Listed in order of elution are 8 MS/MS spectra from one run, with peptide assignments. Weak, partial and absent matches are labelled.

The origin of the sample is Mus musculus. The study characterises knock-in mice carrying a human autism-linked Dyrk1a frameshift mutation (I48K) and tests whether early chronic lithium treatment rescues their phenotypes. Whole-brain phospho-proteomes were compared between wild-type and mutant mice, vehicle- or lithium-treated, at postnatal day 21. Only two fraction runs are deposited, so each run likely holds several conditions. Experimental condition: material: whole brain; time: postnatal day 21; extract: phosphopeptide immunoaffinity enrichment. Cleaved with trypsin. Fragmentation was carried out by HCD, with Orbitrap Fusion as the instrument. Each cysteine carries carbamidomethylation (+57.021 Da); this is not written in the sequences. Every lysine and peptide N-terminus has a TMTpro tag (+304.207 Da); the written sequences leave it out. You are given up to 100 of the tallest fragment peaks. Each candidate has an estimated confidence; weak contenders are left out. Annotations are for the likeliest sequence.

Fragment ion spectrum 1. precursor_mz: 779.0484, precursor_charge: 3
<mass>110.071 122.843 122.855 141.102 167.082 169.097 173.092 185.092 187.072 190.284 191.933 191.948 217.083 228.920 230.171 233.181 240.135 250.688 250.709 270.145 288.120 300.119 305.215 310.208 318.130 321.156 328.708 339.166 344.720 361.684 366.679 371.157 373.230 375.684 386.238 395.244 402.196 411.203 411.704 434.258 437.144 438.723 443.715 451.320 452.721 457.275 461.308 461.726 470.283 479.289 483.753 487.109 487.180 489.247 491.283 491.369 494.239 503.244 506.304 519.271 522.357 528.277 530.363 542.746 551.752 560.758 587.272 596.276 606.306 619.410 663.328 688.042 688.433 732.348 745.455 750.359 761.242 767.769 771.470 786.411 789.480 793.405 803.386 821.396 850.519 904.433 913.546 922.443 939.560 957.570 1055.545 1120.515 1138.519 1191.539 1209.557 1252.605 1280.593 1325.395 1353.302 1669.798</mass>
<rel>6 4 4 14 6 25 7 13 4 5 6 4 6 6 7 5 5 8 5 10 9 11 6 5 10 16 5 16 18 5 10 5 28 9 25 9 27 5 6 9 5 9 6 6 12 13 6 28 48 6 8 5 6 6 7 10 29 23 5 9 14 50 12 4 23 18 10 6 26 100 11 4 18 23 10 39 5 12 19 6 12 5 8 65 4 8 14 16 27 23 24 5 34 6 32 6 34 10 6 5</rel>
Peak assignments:
y2 522.357
y3 619.410
y3 2+ 310.208
y4 786.411
y7 1055.545
y7 2+ 528.277
b1 434.258
b2 491.283
b3 606.306
b4 663.328
b5 750.359
b6 821.396
b7 922.443
b9 1138.519
b10 1209.557
b11 1280.593
y4-H3PO4 688.433
y4-H3PO4 2+ 344.720
y5-H3PO4 789.480
y5-H3PO4 2+ 395.244
y7-H3PO4 957.570
y7-H3PO4 2+ 479.289
y7-H2O 2+ 519.271
b5-H2O 732.348
b6-H2O 803.386
b7-H2O 904.433
b9-H2O 1120.515
b10-H2O 1191.539
a6 793.405
a11 1252.605
int. AP-CO 141.102
int. AP 169.097
int. AT 173.092
int. DA 187.072
int. TD 217.083
int. AAP 240.135
int. PAT 270.145
int. TDA 288.120
int. TTD-H2O 300.119
int. TTD 318.130
int. PATS[+79.9663] 437.144
int. PK 530.363
intact tag 305.215
Possible identities:
- EGDGSATTDAAPATS[+79.9663]PKA (99%)

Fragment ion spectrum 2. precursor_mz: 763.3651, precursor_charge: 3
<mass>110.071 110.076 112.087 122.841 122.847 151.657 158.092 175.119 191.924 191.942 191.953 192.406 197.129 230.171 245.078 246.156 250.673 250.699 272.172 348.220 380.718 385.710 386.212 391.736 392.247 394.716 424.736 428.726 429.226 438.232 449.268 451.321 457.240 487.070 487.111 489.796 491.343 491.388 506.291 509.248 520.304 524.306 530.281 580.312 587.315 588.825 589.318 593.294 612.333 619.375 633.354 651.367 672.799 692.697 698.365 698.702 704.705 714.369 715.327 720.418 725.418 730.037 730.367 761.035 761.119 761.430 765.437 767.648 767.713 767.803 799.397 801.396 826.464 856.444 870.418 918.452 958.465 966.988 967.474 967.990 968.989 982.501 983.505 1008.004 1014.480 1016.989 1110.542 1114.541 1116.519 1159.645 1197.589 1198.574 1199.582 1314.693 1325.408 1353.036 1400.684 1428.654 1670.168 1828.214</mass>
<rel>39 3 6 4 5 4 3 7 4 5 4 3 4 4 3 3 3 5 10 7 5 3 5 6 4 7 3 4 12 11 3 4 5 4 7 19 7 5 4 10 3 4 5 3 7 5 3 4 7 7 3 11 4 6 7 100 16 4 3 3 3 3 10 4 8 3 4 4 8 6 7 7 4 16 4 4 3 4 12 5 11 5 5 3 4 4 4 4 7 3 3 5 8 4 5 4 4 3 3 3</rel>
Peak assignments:
y1 175.119
y4 509.248
y7 856.444
y7 2+ 428.726
b2 506.291
b3 619.375
b4 720.418
b6 958.465
y1-NH3 158.092
y8-NH3 967.474
b16-H3PO4 2+ 1008.004
p-H3PO4 3+ 730.367
imm H 110.071
imm R-NH3 112.087
y7 2+ M+1 429.226
Possible identities:
- NSITS[+79.9663]ATDEQPHIGNYR as its M+1 isotope (45%)
- NSITSAT[+79.9663]DEQPHIGNYR as its M+1 isotope (5%)

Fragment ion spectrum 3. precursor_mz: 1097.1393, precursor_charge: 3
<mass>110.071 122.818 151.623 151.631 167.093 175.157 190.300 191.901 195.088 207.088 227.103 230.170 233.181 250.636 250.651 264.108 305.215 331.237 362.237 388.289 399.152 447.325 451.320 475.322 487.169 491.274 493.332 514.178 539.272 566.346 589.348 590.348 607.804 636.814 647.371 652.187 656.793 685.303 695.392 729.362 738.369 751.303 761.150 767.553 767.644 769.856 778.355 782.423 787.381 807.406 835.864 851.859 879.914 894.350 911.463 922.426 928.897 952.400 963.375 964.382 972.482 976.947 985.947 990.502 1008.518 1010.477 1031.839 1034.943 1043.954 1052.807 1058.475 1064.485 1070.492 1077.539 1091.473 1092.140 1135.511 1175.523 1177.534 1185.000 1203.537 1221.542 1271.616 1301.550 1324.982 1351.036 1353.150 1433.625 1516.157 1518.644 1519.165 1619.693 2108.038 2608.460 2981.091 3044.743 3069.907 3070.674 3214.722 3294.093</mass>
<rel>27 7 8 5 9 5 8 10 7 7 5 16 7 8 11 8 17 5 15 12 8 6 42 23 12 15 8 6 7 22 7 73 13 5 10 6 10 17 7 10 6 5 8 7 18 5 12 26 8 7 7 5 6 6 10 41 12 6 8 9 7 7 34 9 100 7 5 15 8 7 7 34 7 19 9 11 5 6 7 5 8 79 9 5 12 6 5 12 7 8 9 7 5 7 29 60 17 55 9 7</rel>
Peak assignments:
y1 451.320
y2 566.346
y3 695.392
y4 782.423
y5 911.463
y6 1008.518
y7 1175.523
y8 2+ 656.793
y9 2+ 685.303
y11 2+ 778.355
y12 2+ 835.864
y14 2+ 928.897
y16 2+ 1034.943
b1 362.237
b2 475.322
b3 590.348
b4 647.371
b5 807.406
b6 922.426
b9 1221.542
b11 1433.625
b13 1619.693
y6-H2O 990.502
y7-H3PO4 1077.539
y7-H3PO4 2+ 539.272
y8-H3PO4 2+ 607.804
y9-H3PO4 1271.616
y11-H3PO4 2+ 729.362
y14-H3PO4 2+ 879.914
y16-H3PO4 2+ 985.947
y19-H3PO4 2+ 1135.511
b9-H2O 1203.537
b10-NH3 1301.550
a2 447.325
p-H3PO4 3+ 1064.485
p-NH3 3+ 1091.473
int. GH-CO 167.093
int. GH 195.088
int. PE 227.103
int. DPDA 399.152
int. PDADD 514.178
imm H 110.071
intact tag 305.215
Possible identities:
- GLN[+0.9840]GCDSPDPDADDSVGHS[+79.9663]PESEDK (90%)

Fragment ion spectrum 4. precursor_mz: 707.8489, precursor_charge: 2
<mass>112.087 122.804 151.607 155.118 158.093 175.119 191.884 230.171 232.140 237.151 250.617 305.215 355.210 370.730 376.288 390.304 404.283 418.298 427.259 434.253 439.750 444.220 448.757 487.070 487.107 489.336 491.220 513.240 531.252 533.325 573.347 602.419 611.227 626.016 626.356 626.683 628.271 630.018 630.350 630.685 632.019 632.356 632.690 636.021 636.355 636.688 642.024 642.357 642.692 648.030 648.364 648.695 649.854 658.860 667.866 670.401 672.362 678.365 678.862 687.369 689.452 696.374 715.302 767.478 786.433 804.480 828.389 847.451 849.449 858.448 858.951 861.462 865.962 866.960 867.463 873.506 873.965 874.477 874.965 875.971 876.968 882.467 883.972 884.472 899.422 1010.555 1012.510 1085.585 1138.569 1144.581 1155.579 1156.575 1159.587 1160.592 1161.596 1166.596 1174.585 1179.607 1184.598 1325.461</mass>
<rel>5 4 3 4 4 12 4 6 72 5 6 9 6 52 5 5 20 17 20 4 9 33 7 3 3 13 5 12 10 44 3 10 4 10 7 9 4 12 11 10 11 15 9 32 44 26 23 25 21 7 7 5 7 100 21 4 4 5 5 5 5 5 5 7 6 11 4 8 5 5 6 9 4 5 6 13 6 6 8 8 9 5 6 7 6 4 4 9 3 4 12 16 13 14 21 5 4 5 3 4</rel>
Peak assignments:
y1 175.119
y2 232.140
y4 444.220
b1 418.298
b2 489.336
b3 602.419
b4 689.452
b5 804.480
y1-NH3 158.093
y5-H3PO4 513.240
y6-H3PO4 628.271
y7-H3PO4 715.302
y8-H3PO4 828.389
y9-H3PO4 899.422
b6-H3PO4 873.506
b8-H3PO4 1085.585
a1 390.304
p-H3PO4 2+ 658.860
imm R-NH3 112.087
intact tag 305.215
Possible identities:
- LALSDS[+79.9663]PDGR (99%)

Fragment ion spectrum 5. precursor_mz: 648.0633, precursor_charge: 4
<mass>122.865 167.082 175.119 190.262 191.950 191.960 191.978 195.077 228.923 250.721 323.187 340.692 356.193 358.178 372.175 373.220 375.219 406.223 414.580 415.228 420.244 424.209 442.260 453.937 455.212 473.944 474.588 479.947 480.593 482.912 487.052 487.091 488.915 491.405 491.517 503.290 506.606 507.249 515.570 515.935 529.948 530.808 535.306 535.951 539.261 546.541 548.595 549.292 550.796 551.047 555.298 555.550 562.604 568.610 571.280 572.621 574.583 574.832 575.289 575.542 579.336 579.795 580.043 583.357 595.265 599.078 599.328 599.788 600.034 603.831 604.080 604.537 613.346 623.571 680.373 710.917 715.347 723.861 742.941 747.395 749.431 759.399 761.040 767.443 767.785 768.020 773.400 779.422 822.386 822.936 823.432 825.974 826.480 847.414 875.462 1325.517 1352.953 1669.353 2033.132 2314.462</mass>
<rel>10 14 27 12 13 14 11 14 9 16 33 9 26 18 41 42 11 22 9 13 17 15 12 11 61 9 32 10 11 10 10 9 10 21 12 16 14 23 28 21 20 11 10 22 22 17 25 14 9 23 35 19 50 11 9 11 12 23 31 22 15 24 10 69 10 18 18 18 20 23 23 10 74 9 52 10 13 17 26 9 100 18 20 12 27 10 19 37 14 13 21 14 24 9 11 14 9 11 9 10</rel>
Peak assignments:
y1 175.119
y3 373.220
y5 583.357
y7 847.414
y7 2+ 424.209
b1 420.244
b3 2+ 372.175
b10 3+ 515.570
b11 2+ 822.386
b11 3+ 548.595
y3-NH3 356.193
y7-H3PO4 749.431
y7-H3PO4 2+ 375.219
y14-H3PO4 2+ 742.941
b3-H3PO4 2+ 323.187
b5-H3PO4 2+ 455.212
b10-H3PO4 2+ 723.861
b11-H3PO4 2+ 773.400
b12-H3PO4 2+ 822.936
a3 715.347
p-H3PO4 4+ 623.571
b12-H3PO4 2+ M+1 823.432
Possible identities:
- DRS[+79.9663]PS[+79.9663]PLRGNVVPS[+79.9663]PLPTR (99%)

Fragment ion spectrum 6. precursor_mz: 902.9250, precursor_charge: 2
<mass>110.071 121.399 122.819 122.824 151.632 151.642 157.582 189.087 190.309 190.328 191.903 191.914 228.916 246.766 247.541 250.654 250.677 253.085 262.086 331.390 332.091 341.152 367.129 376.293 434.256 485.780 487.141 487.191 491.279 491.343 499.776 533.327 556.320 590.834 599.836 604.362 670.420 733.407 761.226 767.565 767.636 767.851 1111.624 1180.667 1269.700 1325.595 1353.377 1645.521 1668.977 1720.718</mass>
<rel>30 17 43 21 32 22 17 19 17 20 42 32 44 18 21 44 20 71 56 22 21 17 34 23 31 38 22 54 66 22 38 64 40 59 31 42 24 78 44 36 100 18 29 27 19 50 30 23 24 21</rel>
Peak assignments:
y2 253.085
y3 367.129
b1 434.256
b2 533.327
b3 604.362
b4 733.407
y2-CH4SO 189.087
b8-H3PO4 1111.624
b10-H3PO4 1269.700
Possible identities:
- EVAEVS[+79.9663]PLSAANM[+15.9949]S (99%)

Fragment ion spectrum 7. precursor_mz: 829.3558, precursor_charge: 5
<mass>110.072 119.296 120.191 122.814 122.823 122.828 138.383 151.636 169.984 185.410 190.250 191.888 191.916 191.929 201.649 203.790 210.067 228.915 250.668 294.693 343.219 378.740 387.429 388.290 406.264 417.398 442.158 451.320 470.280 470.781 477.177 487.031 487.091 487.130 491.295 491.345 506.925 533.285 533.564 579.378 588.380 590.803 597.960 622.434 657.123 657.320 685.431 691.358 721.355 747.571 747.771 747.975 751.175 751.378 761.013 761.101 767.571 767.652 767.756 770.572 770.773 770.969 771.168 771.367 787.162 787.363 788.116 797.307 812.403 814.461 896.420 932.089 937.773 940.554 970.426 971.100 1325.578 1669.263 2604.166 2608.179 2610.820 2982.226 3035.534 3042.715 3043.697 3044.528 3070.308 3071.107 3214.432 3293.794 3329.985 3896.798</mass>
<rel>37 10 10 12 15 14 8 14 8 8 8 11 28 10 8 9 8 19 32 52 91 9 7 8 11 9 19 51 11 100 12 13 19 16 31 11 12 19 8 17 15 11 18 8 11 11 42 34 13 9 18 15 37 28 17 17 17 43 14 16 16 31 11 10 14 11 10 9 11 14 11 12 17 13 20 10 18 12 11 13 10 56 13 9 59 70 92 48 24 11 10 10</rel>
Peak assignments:
y1 451.320
y2 588.380
y2 2+ 294.693
y3 685.431
y3 2+ 343.219
y4 2+ 378.740
y6 940.554
y6 2+ 470.781
y10 2+ 691.358
y11 3+ 506.925
y14 3+ 597.960
b1 406.264
y11-NH3 2+ 751.378
b5-H3PO4 814.461
b7-H3PO4 2+ 533.285
b8-H3PO4 2+ 590.803
b10-H3PO4 2+ 721.355
int. PNDD 442.158
imm H 110.072
Possible identities:
- TPS[+79.9663]ELHNDNFS[+79.9663]LS[+79.9663]T[+79.9663]IAEGSHPNDDPSAPHK (35%)
- TPS[+79.9663]ELHNDNFS[+79.9663]LS[+79.9663]TIAEGS[+79.9663]HPNDDPSAPHK (25%)
- TPS[+79.9663]ELHNDNFSLS[+79.9663]T[+79.9663]IAEGS[+79.9663]HPNDDPSAPHK (10%)
- TPS[+79.9663]ELHNDNFS[+79.9663]LST[+79.9663]IAEGS[+79.9663]HPNDDPSAPHK (10%)

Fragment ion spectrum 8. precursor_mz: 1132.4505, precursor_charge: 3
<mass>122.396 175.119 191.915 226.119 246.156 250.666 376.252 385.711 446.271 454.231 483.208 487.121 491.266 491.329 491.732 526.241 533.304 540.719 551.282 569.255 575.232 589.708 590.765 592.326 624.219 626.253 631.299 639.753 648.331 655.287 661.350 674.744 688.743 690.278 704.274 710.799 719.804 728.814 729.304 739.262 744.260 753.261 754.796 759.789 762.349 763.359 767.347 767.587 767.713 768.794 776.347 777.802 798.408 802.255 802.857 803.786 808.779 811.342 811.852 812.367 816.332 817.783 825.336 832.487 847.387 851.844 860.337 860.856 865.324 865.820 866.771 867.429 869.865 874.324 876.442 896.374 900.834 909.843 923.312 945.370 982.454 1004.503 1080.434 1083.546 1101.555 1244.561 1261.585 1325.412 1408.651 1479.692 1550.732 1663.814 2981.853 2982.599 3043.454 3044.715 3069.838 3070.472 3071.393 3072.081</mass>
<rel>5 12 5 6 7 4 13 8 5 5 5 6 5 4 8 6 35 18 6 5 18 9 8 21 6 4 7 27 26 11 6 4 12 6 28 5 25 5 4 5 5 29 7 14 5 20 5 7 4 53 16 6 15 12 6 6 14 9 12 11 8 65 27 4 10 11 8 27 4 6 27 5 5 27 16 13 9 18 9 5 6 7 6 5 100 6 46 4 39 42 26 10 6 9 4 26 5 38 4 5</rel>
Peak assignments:
y1 175.119
y2 246.156
y4 446.271
y5 533.304
y6 648.331
y7 763.359
y8 876.442
y9 1004.503
y10 1101.555
y10 2+ 551.282
y11 1261.585
y11 2+ 631.299
y12 1408.651
y13 1479.692
y14 1550.732
y15 1663.814
b1 376.252
b3 592.326
b7 2+ 589.708
b10 2+ 802.255
b11 2+ 866.771
b12 2+ 923.312
y10-H2O 1083.546
y11-NH3 1244.561
y14-NH3 2+ 767.347
b4-H3PO4 661.350
b5-H3PO4 798.408
b6-H3PO4 2+ 483.208
b7-H3PO4 1080.434
b7-H3PO4 2+ 540.719
b8-H3PO4 2+ 624.219
b9-H3PO4 2+ 688.743
b10-H3PO4 2+ 753.261
b11-H3PO4 2+ 817.783
b12-H3PO4 2+ 874.324
b13-H3PO4 2+ 909.843
b14-H3PO4 2+ 945.370
int. PQ 226.119
int. PQLD 454.231
int. PQLDD 569.255
Possible identities:
- ATDS[+79.9663]HS[+79.9663]DS[+79.9663]EEELAAFCPQLDDSTVAR (98%)